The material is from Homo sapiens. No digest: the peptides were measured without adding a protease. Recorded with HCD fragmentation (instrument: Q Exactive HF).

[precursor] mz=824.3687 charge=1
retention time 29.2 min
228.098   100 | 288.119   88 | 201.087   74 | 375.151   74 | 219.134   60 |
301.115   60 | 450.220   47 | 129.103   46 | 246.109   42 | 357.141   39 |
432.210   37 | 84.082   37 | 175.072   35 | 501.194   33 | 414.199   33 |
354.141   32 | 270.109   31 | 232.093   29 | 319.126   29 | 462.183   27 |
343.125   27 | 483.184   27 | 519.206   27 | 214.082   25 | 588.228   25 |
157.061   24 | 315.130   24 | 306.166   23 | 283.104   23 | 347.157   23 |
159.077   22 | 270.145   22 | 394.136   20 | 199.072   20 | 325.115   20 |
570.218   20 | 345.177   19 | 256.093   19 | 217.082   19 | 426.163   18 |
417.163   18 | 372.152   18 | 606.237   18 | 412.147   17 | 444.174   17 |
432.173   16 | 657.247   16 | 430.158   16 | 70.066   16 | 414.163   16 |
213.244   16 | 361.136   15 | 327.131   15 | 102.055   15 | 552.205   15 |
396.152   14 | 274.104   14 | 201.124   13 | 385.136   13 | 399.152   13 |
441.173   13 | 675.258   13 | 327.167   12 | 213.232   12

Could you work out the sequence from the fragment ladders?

With a charge of 1+, the precursor at m/z 824.3687 amounts to 823.361 Da as a neutral molecule.

The y ions, taken from the C-terminus, build up from water plus a proton (19.018):
y2 219.134: +200.116 = a gap consistent with L/I + S, or T + V
y3 306.166: +87.032 = S
y5 450.220: +144.054 = a gap consistent with G + S
End of the y ladder to MH+: 374.15 = a gap of unknown composition

b-ion series, N-terminus onward, starting at 1.007 (a proton):
b2 175.072: +174.065 = a gap consistent with A + C, or S + S
b3 246.109: +71.037 = A
b4 375.151: +129.042 = E
b5 462.183: +87.032 = S
b6 519.206: +57.023 = G
b7 606.237: +87.031 = S
MH+ less water exceeds the last b ion by 200.12, corresponding to a gap consistent with L/I + S, or T + V

Together the steps give [gap 174.065]AESGS[gap 200.116], with each open stretch written as its mass.

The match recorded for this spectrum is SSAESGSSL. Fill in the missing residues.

174.065 = SS (calculated 174.064)
200.116 = SL (calculated 200.116)
Total: 823.356 Da calculated, 823.361 Da from the precursor.

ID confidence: 0.99
Peak identities:
102.055  immonium E
175.072  b2
201.124  y2-H2O
214.082  int. SGS-H2O
219.134  y2
232.093  int. SGS
246.109  b3
256.093  int. ESG-H2O
270.109  int. SAE-H2O
274.104  int. ESG
288.119  int. SAE
306.166  y3
319.126  int. SGSS
345.177  y4-H2O
347.157  a4
357.141  b4-H2O
361.136  int. ESGS
375.151  b4
432.210  y5-H2O
444.174  b5-H2O
450.220  y5
462.183  b5
501.194  b6-H2O
519.206  b6
588.228  b7-H2O
606.237  b7
675.258  b8-H2O